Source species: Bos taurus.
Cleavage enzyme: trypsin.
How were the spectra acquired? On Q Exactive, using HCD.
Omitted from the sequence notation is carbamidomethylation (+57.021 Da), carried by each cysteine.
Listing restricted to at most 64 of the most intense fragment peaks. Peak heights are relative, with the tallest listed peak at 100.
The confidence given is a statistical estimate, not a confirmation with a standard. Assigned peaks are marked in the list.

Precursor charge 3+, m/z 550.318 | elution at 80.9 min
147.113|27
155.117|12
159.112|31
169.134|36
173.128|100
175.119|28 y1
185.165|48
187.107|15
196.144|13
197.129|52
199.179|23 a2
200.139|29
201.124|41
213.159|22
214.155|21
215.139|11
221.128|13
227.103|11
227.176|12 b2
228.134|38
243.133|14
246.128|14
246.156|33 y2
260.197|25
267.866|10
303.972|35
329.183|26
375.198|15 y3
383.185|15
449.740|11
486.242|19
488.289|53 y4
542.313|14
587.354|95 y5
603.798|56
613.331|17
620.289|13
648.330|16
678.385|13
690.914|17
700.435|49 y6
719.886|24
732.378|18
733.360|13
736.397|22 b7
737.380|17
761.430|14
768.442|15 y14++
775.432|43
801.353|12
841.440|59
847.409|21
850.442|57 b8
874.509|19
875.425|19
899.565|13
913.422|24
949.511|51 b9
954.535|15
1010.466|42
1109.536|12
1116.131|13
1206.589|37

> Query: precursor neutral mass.
In daltons, 1647.932, from (m/z − 1.00728) × 3.

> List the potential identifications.
LLHDSGLNVIVLEAR, probability 0.99